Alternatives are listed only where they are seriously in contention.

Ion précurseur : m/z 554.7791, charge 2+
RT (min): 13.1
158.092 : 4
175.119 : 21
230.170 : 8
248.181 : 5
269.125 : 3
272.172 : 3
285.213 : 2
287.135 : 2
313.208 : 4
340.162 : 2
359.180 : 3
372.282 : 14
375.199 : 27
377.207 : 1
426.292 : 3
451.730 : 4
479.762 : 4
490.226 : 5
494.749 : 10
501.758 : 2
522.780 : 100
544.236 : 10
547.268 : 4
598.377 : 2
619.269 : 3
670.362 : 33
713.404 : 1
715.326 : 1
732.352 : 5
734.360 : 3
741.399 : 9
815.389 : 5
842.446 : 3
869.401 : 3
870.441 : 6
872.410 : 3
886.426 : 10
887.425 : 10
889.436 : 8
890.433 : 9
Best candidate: [TMT6plex]-M[Oxidation]IEDAER
Confidence in the match: 0.99
Modified residues: a TMT 6/10/11-plex tag on the N-terminus and oxidation on M1; Formula: C42[13C]4H78N11[15N]O17S; Calculated monoisotopic mass: 1107.5433 Da; Precursor mass error: +0.3 ppm; Matched intensity: 65%; Bonds covered: 5 of 6; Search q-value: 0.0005; Protein's organism: Rattus norvegicus; Neutral mass: 1107.544 Da
Peaks accounted for: {"y1-17": 158.092, "y1": 175.119, "tag ion": 230.170, "y2-17": 287.135, "y3": 375.199, "b1": 377.207, "b2-64": 426.292, "y4": 490.226, "parent-64^2": 522.780, "y5": 619.269, "b4-64": 670.362, "y6-17": 715.326, "y6": 732.352, "b4": 734.360, "b5-64": 741.399, "b6-64": 870.441}

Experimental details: The specimen is from Rattus norvegicus. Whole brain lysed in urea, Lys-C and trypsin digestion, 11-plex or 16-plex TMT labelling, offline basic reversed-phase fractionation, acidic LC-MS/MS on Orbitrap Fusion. Experimental condition: material: whole brain. Enzyme used for proteolysis: trypsin. Spectra were acquired by HCD fragmentation; the instrument was Orbitrap Fusion.